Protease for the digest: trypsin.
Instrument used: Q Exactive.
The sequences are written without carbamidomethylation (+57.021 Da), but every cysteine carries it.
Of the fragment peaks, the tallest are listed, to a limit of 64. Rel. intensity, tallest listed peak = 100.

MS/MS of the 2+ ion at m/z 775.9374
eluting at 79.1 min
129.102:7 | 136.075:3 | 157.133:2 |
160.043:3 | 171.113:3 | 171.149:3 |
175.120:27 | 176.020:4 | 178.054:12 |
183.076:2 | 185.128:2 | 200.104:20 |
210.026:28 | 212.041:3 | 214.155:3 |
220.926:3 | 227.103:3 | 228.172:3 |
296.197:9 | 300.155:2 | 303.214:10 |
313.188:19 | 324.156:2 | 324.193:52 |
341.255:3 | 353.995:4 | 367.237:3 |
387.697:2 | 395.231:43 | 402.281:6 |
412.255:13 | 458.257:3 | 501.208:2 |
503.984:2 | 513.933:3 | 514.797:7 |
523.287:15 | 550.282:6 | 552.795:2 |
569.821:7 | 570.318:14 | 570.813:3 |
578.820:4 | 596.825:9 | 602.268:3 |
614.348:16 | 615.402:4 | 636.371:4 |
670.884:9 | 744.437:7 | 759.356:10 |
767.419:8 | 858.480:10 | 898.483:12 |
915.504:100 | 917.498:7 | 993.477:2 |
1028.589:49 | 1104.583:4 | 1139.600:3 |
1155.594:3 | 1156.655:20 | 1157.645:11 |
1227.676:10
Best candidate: (-17.03)-QVIAQIGNENVVKR
P(correct): 99%
Modified residues: cyclisation to pyroglutamate on the N-terminus
Chemical formula: C67H115N21O21
Calculated mass: 1549.8576 Da
Precursor error: +1.7 ppm
Cleavages seen: 11 of 13
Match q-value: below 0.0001
Stretches of unproven order: Q1-V2, N10-V11
Fragment assignments:
129.102:7 ? | 136.075:3 ? | 157.133:2 int. IA-CO |
160.043:3 ? | 171.113:3 int. IG | 171.149:3 ? |
175.120:27 y(1) | 176.020:4 ? | 178.054:12 ? |
183.076:2 ? | 185.128:2 int. IA | 200.104:20 int. AQ |
210.026:28 ? | 212.041:3 ? | 214.155:3 ? |
220.926:3 ? | 227.103:3 ? | 228.172:3 int. VK |
296.197:9 a(3) | 300.155:2 ? | 303.214:10 y(2) |
313.188:19 int. IAQ | 324.156:2 ? | 324.193:52 b(3) |
341.255:3 ? | 353.995:4 ? | 367.237:3 a(4) |
387.697:2 ? | 395.231:43 b(4) | 402.281:6 y(3) |
412.255:13 int. VIAQ | 458.257:3 y(8)(2+) | 501.208:2 ? |
503.984:2 ? | 513.933:3 ? | 514.797:7 y(9)(2+) |
523.287:15 b(5) | 550.282:6 ? | 552.795:2 ? |
569.821:7 y(10)-H2O(2+) | 570.318:14 y(10)-NH3(2+) | 570.813:3 ? |
578.820:4 y(10)(2+) | 596.825:9 ? | 602.268:3 ? |
614.348:16 y(11)(2+) | 615.402:4 y(5) | 636.371:4 b(6) |
670.884:9 y(12)(2+) | 744.437:7 y(6) | 759.356:10 ? |
767.419:8 p-NH3(2+) | 858.480:10 y(7) | 898.483:12 y(8)-NH3 |
915.504:100 y(8) | 917.498:7 ? | 993.477:2 ? |
1028.589:49 y(9) | 1104.583:4 ? | 1139.600:3 y(10)-NH3 |
1155.594:3 ? | 1156.655:20 y(10) | 1157.645:11 ? |
1227.676:10 y(11)